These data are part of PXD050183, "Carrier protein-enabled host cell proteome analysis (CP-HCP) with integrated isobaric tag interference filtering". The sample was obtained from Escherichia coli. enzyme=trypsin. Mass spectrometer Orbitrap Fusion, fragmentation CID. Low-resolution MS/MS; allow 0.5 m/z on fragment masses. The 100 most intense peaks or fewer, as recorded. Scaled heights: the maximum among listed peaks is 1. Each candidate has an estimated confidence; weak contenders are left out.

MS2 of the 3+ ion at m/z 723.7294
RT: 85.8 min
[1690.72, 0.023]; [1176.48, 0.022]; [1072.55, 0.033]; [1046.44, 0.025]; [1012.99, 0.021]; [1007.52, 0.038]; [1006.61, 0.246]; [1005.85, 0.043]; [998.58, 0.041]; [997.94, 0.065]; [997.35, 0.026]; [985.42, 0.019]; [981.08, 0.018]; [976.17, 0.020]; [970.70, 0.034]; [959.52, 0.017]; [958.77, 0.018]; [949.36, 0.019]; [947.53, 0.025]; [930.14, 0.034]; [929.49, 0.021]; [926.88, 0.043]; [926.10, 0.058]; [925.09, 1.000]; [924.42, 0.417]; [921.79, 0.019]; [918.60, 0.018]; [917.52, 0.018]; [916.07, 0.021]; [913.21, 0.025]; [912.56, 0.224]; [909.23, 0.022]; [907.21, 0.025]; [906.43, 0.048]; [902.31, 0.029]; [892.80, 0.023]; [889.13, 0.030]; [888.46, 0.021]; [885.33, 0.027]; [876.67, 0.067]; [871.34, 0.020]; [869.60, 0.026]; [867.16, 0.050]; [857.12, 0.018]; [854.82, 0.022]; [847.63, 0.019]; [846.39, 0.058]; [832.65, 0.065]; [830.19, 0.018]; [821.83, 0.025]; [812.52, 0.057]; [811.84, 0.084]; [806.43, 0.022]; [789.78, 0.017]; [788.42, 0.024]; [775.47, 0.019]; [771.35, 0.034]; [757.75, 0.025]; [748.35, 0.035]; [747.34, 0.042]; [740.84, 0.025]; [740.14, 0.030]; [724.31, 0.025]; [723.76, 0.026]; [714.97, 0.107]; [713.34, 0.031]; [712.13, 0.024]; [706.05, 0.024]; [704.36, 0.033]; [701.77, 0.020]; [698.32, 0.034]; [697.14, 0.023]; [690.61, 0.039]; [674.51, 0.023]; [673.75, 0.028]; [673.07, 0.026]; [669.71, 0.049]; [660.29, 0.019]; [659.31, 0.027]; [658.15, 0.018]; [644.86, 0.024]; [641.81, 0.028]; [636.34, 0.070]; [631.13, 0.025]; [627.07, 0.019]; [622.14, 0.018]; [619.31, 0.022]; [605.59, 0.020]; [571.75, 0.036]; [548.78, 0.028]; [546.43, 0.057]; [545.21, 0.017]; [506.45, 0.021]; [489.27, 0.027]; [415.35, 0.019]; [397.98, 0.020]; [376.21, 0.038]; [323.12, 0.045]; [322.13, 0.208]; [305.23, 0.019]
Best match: [TMT6plex]-EFIQVAEEAEK[TMT6plex]DFR
Confidence: 99%
Elemental formula: C92[13C]8H155N21[15N]2O30
Explained intensity: 18%
Bonds covered: 7 of 13
Observed mass: 2168.166 Da
Assigned peaks:
924.42: b12^2+
322.13: y2
997.94: b13^2+
846.39: b5
867.16: b11^2+
747.34: b4
1046.44: b7
619.31: b3